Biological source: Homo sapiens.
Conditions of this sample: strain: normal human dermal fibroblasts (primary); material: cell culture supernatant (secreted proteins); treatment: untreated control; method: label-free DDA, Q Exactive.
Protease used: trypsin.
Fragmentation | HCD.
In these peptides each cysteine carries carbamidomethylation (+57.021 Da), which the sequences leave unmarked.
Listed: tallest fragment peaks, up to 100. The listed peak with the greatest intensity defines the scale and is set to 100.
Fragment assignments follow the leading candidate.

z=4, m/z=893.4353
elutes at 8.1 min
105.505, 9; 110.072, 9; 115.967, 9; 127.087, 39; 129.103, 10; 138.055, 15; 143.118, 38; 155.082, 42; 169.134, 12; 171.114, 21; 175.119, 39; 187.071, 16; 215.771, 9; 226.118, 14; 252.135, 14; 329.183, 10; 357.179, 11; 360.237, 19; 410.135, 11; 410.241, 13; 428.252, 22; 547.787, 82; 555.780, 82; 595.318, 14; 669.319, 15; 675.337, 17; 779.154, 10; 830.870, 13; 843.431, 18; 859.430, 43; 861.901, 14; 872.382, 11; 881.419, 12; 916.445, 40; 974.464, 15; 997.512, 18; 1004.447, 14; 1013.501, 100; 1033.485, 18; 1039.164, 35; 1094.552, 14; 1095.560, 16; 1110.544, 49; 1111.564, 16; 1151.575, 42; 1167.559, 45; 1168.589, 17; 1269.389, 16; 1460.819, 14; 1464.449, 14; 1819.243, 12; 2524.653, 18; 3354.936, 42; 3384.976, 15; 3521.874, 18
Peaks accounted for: 175.119: y1+ +R, 360.237: y3+ +GK, 675.337: y6+ +GEE, 859.430: y8+ +PS, 916.445: y9+ +G, 1013.501: y10+ +P, 1110.544: y11+ +P, 555.780: y11++, 1167.559: y12+ +G, 881.419: y19++, 974.464: y21++ +GE, 171.114: b2+ +GL, 143.118: a2+, 226.118: int GPA, 252.135: int PGP
Interpretation: GLVGEPGPAGSKGESGNKGEPGSAGPQGPPGPSGEEGKR as its M+1 isotope
Est. probability: 85%
Other possibilities: none in contention
Mods: none; Molecular formula: C148H237N47O56; Monoisotopic mass: 3568.7142 Da; Bond coverage: 11 of 38; Protein match: Collagen alpha-2(I) chain (COL1A2, P08123); Taxon: Homo sapiens; Measured neutral mass: 3569.712 Da (M+1 peak); Residues whose order the peaks leave open: G1-L2, V3-K18, G19-E20, P21-Q27, P32-S33, G34-E36, G37-K38